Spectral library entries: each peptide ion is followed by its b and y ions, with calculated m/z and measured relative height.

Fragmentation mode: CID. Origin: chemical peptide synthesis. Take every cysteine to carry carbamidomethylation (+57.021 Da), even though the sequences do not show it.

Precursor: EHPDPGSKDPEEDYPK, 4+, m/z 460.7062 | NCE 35
134.058 / 1% (b2(2+));
147.113 / 6% (y1);
182.584 / 1% (b3(2+));
204.118 / 5% (y3(2+));
240.098 / 6% (b4(2+));
244.166 / 11% (y2);
261.632 / 6% (y4(2+));
267.109 / 5% (b2);
283.468 / 2% (b8(3+));
288.624 / 8% (b5(2+));
317.135 / 35% (b6(2+));
321.810 / 4% (b9(3+));
326.153 / 17% (y5(2+));
354.161 / 4% (b10(3+));
360.651 / 8% (b7(2+));
364.162 / 3% (b3);
374.177 / 3% (y9(3+));
397.176 / 26% (b11(3+));
403.187 / 15% (y10(3+));
407.229 / 23% (y3);
422.195 / 13% (y11(3+));
439.201 / 23% (y7(2+));
440.190 / 15% (b12(3+));
454.546 / 100% (y12(3+));
478.532 / 6% (b13(3+));
479.188 / 37% (b4);
482.212 / 6% (b9(2+));
496.714 / 3% (y8(2+));
522.256 / 53% (y4);
525.239 / 14% (y14(3+));
530.738 / 4% (b10(2+));
560.761 / 7% (y9(2+));
565.237 / 9% (b15(3+));
576.241 / 29% (b5);
595.260 / 41% (b11(2+));
604.278 / 51% (y10(2+));
632.788 / 35% (y11(2+));
633.263 / 35% (b6);
651.298 / 83% (y5);
659.781 / 13% (b12(2+));
681.315 / 11% (y12(2+));
717.294 / 7% (b13(2+));
720.295 / 7% (b7);
780.341 / 1% (y6);
787.354 / 1% (y14(2+));
798.826 / 2% (b14(2+));
848.390 / 1% (b8);
877.394 / 1% (y7);
963.417 / 1% (b9);
992.421 / 1% (y8)

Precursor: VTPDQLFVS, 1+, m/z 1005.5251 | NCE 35
298.176 / 1% (b3);
413.203 / 1% (b4);
465.271 / 1% (y4);
541.262 / 1% (b5);
593.329 / 2% (y5);
654.346 / 9% (b6);
708.356 / 1% (y6);
801.414 / 31% (b7);
805.409 / 44% (y7);
900.483 / 100% (b8);
906.457 / 1% (y8)

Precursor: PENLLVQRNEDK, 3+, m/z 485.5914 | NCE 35
147.113 / 3% (y1);
227.103 / 14% (b2);
253.116 / 1% (y4(2+));
262.140 / 20% (y2);
331.167 / 1% (y5(2+));
341.146 / 10% (b3);
391.182 / 1% (y3);
395.196 / 1% (y6(2+));
444.730 / 7% (y7(2+));
454.230 / 7% (b4);
475.775 / 2% (b8(2+));
501.272 / 12% (y8(2+));
505.225 / 1% (y4);
532.796 / 4% (b9(2+));
557.814 / 11% (y9(2+));
567.314 / 6% (b5);
597.317 / 26% (b10(2+));
614.836 / 100% (y10(2+));
654.831 / 24% (b11(2+));
661.326 / 3% (y5);
666.382 / 2% (b6);
679.357 / 54% (y11(2+));
789.385 / 3% (y6);
794.441 / 1% (b7);
888.453 / 3% (y7);
950.542 / 1% (b8);
1001.537 / 1% (y8);
1064.585 / 1% (b9);
1193.627 / 1% (b10)

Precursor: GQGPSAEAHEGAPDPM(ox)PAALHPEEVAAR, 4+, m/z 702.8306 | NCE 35
208.634 / 1% (y4(2+));
243.109 / 1% (b3);
246.156 / 1% (y2);
273.156 / 1% (y5(2+));
317.193 / 1% (y3);
340.162 / 1% (b4);
341.186 / 1% (y9(3+));
364.865 / 1% (y10(3+));
386.203 / 1% (y7(2+));
416.262 / 1% (y4);
418.188 / 1% (b9(2+));
420.895 / 1% (y12(3+));
427.194 / 1% (b5);
454.733 / 1% (y8(2+));
469.906 / 1% (y13(3+));
482.710 / 1% (b10(2+));
498.231 / 1% (b6);
502.257 / 42% (y14(3+));
511.220 / 1% (b11(2+));
511.275 / 1% (y9(2+));
545.304 / 1% (y5);
546.739 / 5% (b12(2+));
546.793 / 5% (y10(2+));
572.951 / 48% (y16(3+));
582.312 / 1% (y11(2+));
595.265 / 1% (b13(2+));
596.630 / 2% (y17(3+));
615.637 / 1% (y18(3+));
627.273 / 1% (b7);
630.838 / 13% (y12(2+));
652.779 / 8% (b14(2+));
658.651 / 1% (y19(3+));
674.347 / 1% (y6);
679.974 / 1% (b21(3+));
712.325 / 1% (b22(3+));
752.882 / 24% (y14(2+));
755.339 / 1% (b23(3+));
771.400 / 10% (y7);
774.823 / 1% (b16(2+));
831.376 / 1% (b25(3+));
835.369 / 1% (b9);
855.055 / 1% (b26(3+));
858.868 / 26% (b18(2+));
858.922 / 26% (y16(2+));
875.078 / 100% (y26(3+));
878.734 / 1% (b27(3+));
894.386 / 1% (b19(2+));
894.441 / 1% (y17(2+));
908.458 / 1% (y8);
922.952 / 2% (y18(2+));
950.928 / 1% (b20(2+));
964.412 / 1% (b10);
987.473 / 1% (y19(2+));
1019.458 / 1% (b21(2+));
1021.433 / 1% (b11);
1021.543 / 1% (y9);
1056.002 / 1% (y20(2+));
1091.521 / 1% (y21(2+));
1092.470 / 9% (b12);
1092.580 / 9% (y10);
1191.561 / 1% (y23(2+));
1260.670 / 1% (y12);
1304.550 / 2% (b14);
1548.638 / 1% (b16);
1716.728 / 1% (b18);
1716.837 / 1% (y16)

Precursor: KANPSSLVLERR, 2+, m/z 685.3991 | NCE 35
200.139 / 2% (b2);
293.153 / 1% (b6(2+));
314.182 / 17% (b3);
331.220 / 61% (y2);
393.253 / 2% (y6(2+));
399.229 / 2% (b8(2+));
411.235 / 6% (b4);
436.769 / 1% (y7(2+));
460.263 / 2% (y3);
480.285 / 4% (y8(2+));
498.267 / 6% (b5);
520.293 / 12% (b10(2+));
528.812 / 33% (y9(2+));
573.347 / 7% (y4);
585.833 / 28% (y10(2+));
598.343 / 24% (b11(2+));
621.352 / 63% (y11(2+));
672.415 / 11% (y5);
698.383 / 9% (b7);
785.499 / 6% (y6);
797.452 / 14% (b8);
872.531 / 8% (y7);
910.536 / 10% (b9);
959.563 / 3% (y8);
1039.578 / 100% (b10);
1056.616 / 21% (y9);
1170.659 / 6% (y10);
1195.679 / 69% (b11);
1241.696 / 2% (y11)

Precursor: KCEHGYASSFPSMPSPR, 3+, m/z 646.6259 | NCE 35
228.632 / 2% (y4(2+));
272.172 / 1% (y2);
278.121 / 1% (b4(2+));
289.133 / 1% (b2);
294.152 / 1% (y5(2+));
306.632 / 1% (b5(2+));
337.668 / 1% (y6(2+));
359.204 / 2% (y3);
386.195 / 31% (y7(2+));
388.163 / 2% (b6(2+));
418.175 / 1% (b3);
423.682 / 8% (b7(2+));
456.257 / 33% (y4);
459.729 / 6% (y8(2+));
467.198 / 7% (b8(2+));
503.245 / 2% (y9(2+));
510.714 / 14% (b9(2+));
555.234 / 4% (b4);
582.279 / 3% (y11(2+));
584.248 / 100% (b10(2+));
587.297 / 7% (y5);
612.256 / 3% (b5);
632.774 / 10% (b11(2+));
663.811 / 2% (y12(2+));
674.329 / 12% (y6);
676.290 / 6% (b12(2+));
692.322 / 1% (y13(2+));
741.811 / 26% (b13(2+));
760.851 / 2% (y14(2+));
771.382 / 89% (y7);
775.319 / 3% (b6);
790.337 / 4% (b14(2+));
825.372 / 1% (y15(2+));
833.853 / 1% (b15(2+));
846.356 / 3% (b7);
882.379 / 2% (b16(2+));
905.388 / 5% (y16(2+));
918.450 / 7% (y8);
933.388 / 2% (b8);
1005.482 / 4% (y9);
1020.420 / 4% (b9);
1092.514 / 4% (y10);
1163.551 / 2% (y11);
1167.489 / 16% (b10);
1326.615 / 1% (y12);
1351.574 / 1% (b12);
1383.636 / 1% (y13);
1482.614 / 1% (b13)

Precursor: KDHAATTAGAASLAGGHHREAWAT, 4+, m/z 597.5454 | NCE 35
175.092 / 1% (b5(3+));
191.098 / 1% (b3(2+));
191.103 / 1% (y2);
226.616 / 1% (b4(2+));
242.457 / 1% (b7(3+));
244.129 / 1% (b2);
262.135 / 1% (b5(2+));
266.136 / 1% (b8(3+));
285.144 / 1% (b9(3+));
312.659 / 3% (b6(2+));
332.502 / 1% (b11(3+));
336.498 / 1% (y8(3+));
361.512 / 1% (b12(3+));
363.182 / 7% (b7(2+));
367.185 / 2% (y6(2+));
374.513 / 1% (y10(3+));
377.182 / 3% (y3);
381.188 / 4% (b3);
398.192 / 1% (y11(3+));
399.207 / 32% (b13(3+));
427.212 / 6% (b9(2+));
435.886 / 2% (y12(3+));
441.893 / 1% (b15(3+));
452.225 / 2% (b4);
488.576 / 3% (y14(3+));
504.244 / 1% (y8(2+));
506.587 / 3% (b17(3+));
512.255 / 2% (y15(3+));
523.262 / 6% (b5);
531.262 / 7% (y16(3+));
532.755 / 5% (y9(2+));
541.765 / 9% (b12(2+));
552.273 / 3% (b18(3+));
554.941 / 7% (y17(3+));
561.265 / 9% (y10(2+));
577.262 / 3% (y5);
588.624 / 14% (y18(3+));
598.307 / 1% (b13(2+));
622.306 / 3% (y19(3+));
624.310 / 4% (b6);
633.826 / 4% (b14(2+));
647.321 / 1% (b20(3+));
653.326 / 15% (y12(2+));
662.336 / 1% (b15(2+));
669.665 / 1% (y21(3+));
690.847 / 1% (b16(2+));
696.842 / 28% (y13(2+));
725.358 / 6% (b7);
732.361 / 47% (y14(2+));
733.363 / 22% (y6);
753.693 / 7% (y23(3+));
759.376 / 3% (b17(2+));
767.879 / 19% (y15(2+));
796.390 / 100% (y16(2+));
796.395 / 100% (b8);
831.908 / 22% (y17(2+));
853.416 / 3% (b9);
870.422 / 2% (y7);
882.432 / 6% (y18(2+));
924.453 / 2% (b10);
932.956 / 2% (y19(2+));
968.475 / 1% (y20(2+));
970.478 / 1% (b20(2+));
995.490 / 1% (b11);
1007.481 / 1% (y8);
1064.502 / 1% (y9);
1072.523 / 1% (y22(2+));
1082.522 / 1% (b12);
1121.524 / 1% (y10);
1192.561 / 1% (y11);
1195.607 / 1% (b13);
1305.645 / 1% (y12);
1392.677 / 1% (y13)

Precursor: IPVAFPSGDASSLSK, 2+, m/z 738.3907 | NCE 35
211.144 / 1% (b2);
234.145 / 1% (y2);
310.213 / 3% (b3);
347.229 / 1% (y3);
354.182 / 1% (y7(2+));
381.250 / 6% (b4);
434.261 / 1% (y4);
474.735 / 2% (y10(2+));
521.293 / 1% (y5);
528.318 / 16% (b5);
548.269 / 4% (y11(2+));
583.788 / 1% (y12(2+));
592.330 / 6% (y6);
625.371 / 1% (b6);
633.322 / 1% (y13(2+));
681.849 / 26% (y14(2+));
707.357 / 1% (y7);
712.403 / 1% (b7);
764.378 / 2% (y8);
769.424 / 1% (b8);
851.411 / 4% (y9);
884.451 / 3% (b9);
948.463 / 100% (y10);
955.488 / 1% (b10);
1042.520 / 1% (b11);
1095.532 / 22% (y11);
1129.552 / 1% (b12);
1166.569 / 18% (y12);
1242.636 / 1% (b13);
1265.637 / 6% (y13);
1329.668 / 1% (b14);
1362.690 / 1% (y14)

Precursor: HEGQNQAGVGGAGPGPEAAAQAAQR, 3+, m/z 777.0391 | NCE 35
267.109 / 2% (b2);
287.159 / 1% (y5(2+));
303.178 / 8% (y2);
322.677 / 1% (y6(2+));
324.130 / 1% (b3);
347.649 / 1% (b6(2+));
358.196 / 1% (y7(2+));
374.215 / 15% (y3);
383.167 / 1% (b7(2+));
411.678 / 2% (b8(2+));
445.252 / 21% (y4);
452.189 / 5% (b4);
458.236 / 1% (y9(2+));
461.212 / 6% (b9(2+));
489.723 / 3% (b10(2+));
506.762 / 24% (y10(2+));
518.234 / 5% (b11(2+));
535.273 / 3% (y11(2+));
553.752 / 15% (b12(2+));
566.232 / 4% (b5);
573.310 / 39% (y5);
582.263 / 30% (b13(2+));
583.799 / 100% (y12(2+));
612.310 / 64% (y13(2+));
630.789 / 2% (b14(2+));
644.347 / 30% (y6);
647.829 / 15% (y14(2+));
659.300 / 14% (b15(2+));
676.339 / 22% (y15(2+));
694.290 / 10% (b6);
704.850 / 86% (y16(2+));
707.827 / 2% (b16(2+));
715.385 / 29% (y7);
754.384 / 11% (y17(2+));
765.327 / 25% (b7);
782.895 / 1% (y18(2+));
786.422 / 17% (y8);
807.866 / 22% (b18(2+));
818.414 / 13% (y19(2+));
822.349 / 9% (b8);
843.385 / 32% (b19(2+));
878.904 / 27% (b20(2+));
882.443 / 4% (y20(2+));
915.464 / 3% (y9);
921.417 / 47% (b9);
939.464 / 2% (y21(2+));
942.933 / 27% (b21(2+));
978.439 / 48% (b10);
978.451 / 48% (b22(2+));
1003.494 / 1% (y22(2+));
1012.517 / 39% (y10);
1013.970 / 34% (b23(2+));
1032.004 / 2% (y23(2+));
1035.460 / 7% (b11);
1069.538 / 13% (y11);
1077.999 / 25% (b24(2+));
1106.497 / 44% (b12);
1163.519 / 58% (b13);
1166.591 / 41% (y12);
1223.613 / 21% (y13);
1260.572 / 1% (b14);
1294.650 / 1% (y14);
1317.593 / 9% (b15);
1351.671 / 2% (y15);
1408.693 / 6% (y16);
1507.761 / 1% (y17);
1543.688 / 1% (b17);
1564.783 / 1% (y18);
1635.820 / 1% (y19);
1685.763 / 1% (b19);
1756.800 / 1% (b20)

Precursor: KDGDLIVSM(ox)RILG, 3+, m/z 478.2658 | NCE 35
151.079 / 1% (b3(2+));
189.123 / 11% (y2);
244.129 / 1% (b2);
265.134 / 1% (b5(2+));
301.151 / 1% (b3);
302.207 / 1% (y3);
303.176 / 1% (y5(2+));
321.676 / 6% (b6(2+));
346.692 / 10% (y6(2+));
371.211 / 11% (b7(2+));
414.727 / 4% (b8(2+));
416.178 / 41% (b4);
452.768 / 2% (y8(2+));
458.309 / 4% (y4);
488.244 / 2% (b9(2+));
509.310 / 1% (y9(2+));
529.262 / 9% (b5);
566.295 / 5% (b10(2+));
566.823 / 3% (y10(2+));
595.334 / 1% (y11(2+));
605.344 / 6% (y5);
622.837 / 100% (b11(2+));
642.346 / 30% (b6);
652.848 / 1% (y12(2+));
679.379 / 19% (b12(2+));
692.376 / 23% (y6);
741.414 / 7% (b7);
791.444 / 7% (y7);
828.446 / 1% (b8);
904.528 / 1% (y8);
1131.583 / 1% (b10)

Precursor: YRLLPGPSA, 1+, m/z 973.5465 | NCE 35
274.140 / 3% (y3);
320.172 / 13% (b2);
331.161 / 5% (y4);
428.214 / 100% (y5);
433.256 / 10% (b3);
541.298 / 12% (y6);
546.340 / 38% (b4);
643.393 / 3% (b5);
654.382 / 1% (y7);
700.414 / 12% (b6);
797.467 / 3% (b7);
810.483 / 5% (y8);
884.499 / 28% (b8)

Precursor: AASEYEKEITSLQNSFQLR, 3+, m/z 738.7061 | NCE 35
230.114 / 1% (b3);
282.169 / 1% (y4(2+));
288.203 / 25% (y2);
359.156 / 1% (b4);
390.182 / 1% (b7(2+));
416.262 / 29% (y3);
446.735 / 15% (y7(2+));
454.703 / 2% (b8(2+));
503.277 / 11% (y8(2+));
511.245 / 7% (b9(2+));
522.219 / 7% (b5);
546.793 / 16% (y9(2+));
561.769 / 20% (b10(2+));
563.330 / 46% (y4);
597.317 / 22% (y10(2+));
605.285 / 16% (b11(2+));
650.362 / 48% (y5);
651.262 / 25% (b6);
653.859 / 23% (y11(2+));
661.827 / 40% (b12(2+));
718.381 / 15% (y12(2+));
725.857 / 100% (b13(2+));
764.405 / 78% (y6);
779.357 / 4% (b7);
782.878 / 43% (b14(2+));
826.394 / 78% (b15(2+));
846.949 / 10% (y14(2+));
892.464 / 93% (y7);
899.928 / 15% (b16(2+));
908.400 / 8% (b8);
928.481 / 5% (y15(2+));
963.958 / 54% (b17(2+));
993.002 / 8% (y16(2+));
1005.548 / 7% (y8);
1020.500 / 85% (b18(2+));
1021.484 / 57% (b9);
1036.518 / 12% (y17(2+));
1092.580 / 11% (y9);
1122.531 / 19% (b10);
1193.627 / 7% (y10);
1209.563 / 19% (b11);
1306.711 / 2% (y11);
1322.647 / 12% (b12);
1450.706 / 3% (b13);
1798.849 / 1% (b16)

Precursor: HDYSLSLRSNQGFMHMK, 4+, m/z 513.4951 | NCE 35
147.113 / 2% (y1);
208.110 / 2% (y3(2+));
208.582 / 2% (b3(2+));
231.779 / 2% (y5(3+));
252.098 / 3% (b4(2+));
253.093 / 13% (b2);
273.630 / 4% (y4(2+));
278.153 / 11% (y2);
308.640 / 2% (b5(2+));
331.486 / 2% (y8(3+));
347.164 / 14% (y5(2+));
352.156 / 12% (b6(2+));
360.497 / 1% (y9(3+));
375.675 / 15% (y6(2+));
391.860 / 18% (b10(3+));
412.531 / 6% (y10(3+));
415.212 / 18% (y3);
416.156 / 12% (b3);
434.546 / 49% (b11(3+));
439.704 / 6% (y7(2+));
450.225 / 8% (y11(3+));
453.553 / 37% (b12(3+));
479.236 / 14% (y12(3+));
503.188 / 49% (b4);
516.931 / 1% (y13(3+));
530.265 / 4% (b9(2+));
540.242 / 5% (y9(2+));
546.253 / 74% (y4);
546.256 / 74% (b14(3+));
587.286 / 89% (b10(2+));
591.942 / 42% (b15(3+));
600.296 / 18% (y15(3+));
616.273 / 29% (b5);
618.292 / 14% (y10(2+));
635.623 / 32% (b16(3+));
638.638 / 11% (y16(3+));
651.315 / 27% (b11(2+));
674.834 / 30% (y11(2+));
679.826 / 100% (b12(2+));
693.321 / 41% (y5);
703.305 / 7% (b6);
718.350 / 85% (y12(2+));
750.343 / 49% (y6);
753.360 / 27% (b13(2+));
774.892 / 5% (y13(2+));
816.389 / 1% (b7);
818.408 / 20% (y14(2+));
818.880 / 20% (b14(2+));
878.401 / 6% (y7);
887.410 / 3% (b15(2+));
957.453 / 1% (y16(2+));
992.444 / 1% (y8);
1079.476 / 1% (y9);
1173.565 / 1% (b10)

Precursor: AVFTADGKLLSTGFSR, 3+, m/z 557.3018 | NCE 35
171.113 / 6% (b2);
175.119 / 2% (y1);
205.113 / 1% (y3(2+));
262.151 / 2% (y2);
284.148 / 9% (y5(2+));
318.181 / 13% (b3);
327.664 / 13% (y6(2+));
384.206 / 4% (y7(2+));
409.219 / 17% (y3);
419.229 / 7% (b4);
440.748 / 11% (y8(2+));
452.250 / 7% (b9(2+));
466.241 / 50% (y4);
490.266 / 11% (b5);
504.795 / 6% (y9(2+));
508.792 / 39% (b10(2+));
533.306 / 21% (y10(2+));
552.308 / 1% (b11(2+));
567.289 / 16% (y5);
590.820 / 31% (y11(2+));
602.832 / 13% (b12(2+));
605.293 / 6% (b6);
626.338 / 26% (y12(2+));
631.343 / 13% (b13(2+));
654.321 / 42% (y6);
662.314 / 3% (b7);
676.862 / 37% (y13(2+));
704.877 / 15% (b14(2+));
748.393 / 4% (b15(2+));
750.396 / 100% (y14(2+));
767.405 / 4% (y7);
790.409 / 5% (b8);
799.930 / 2% (y15(2+));
880.489 / 1% (y8);
903.493 / 19% (b9);
1008.584 / 1% (y9);
1016.578 / 10% (b10);
1065.605 / 1% (y10);
1103.609 / 2% (b11)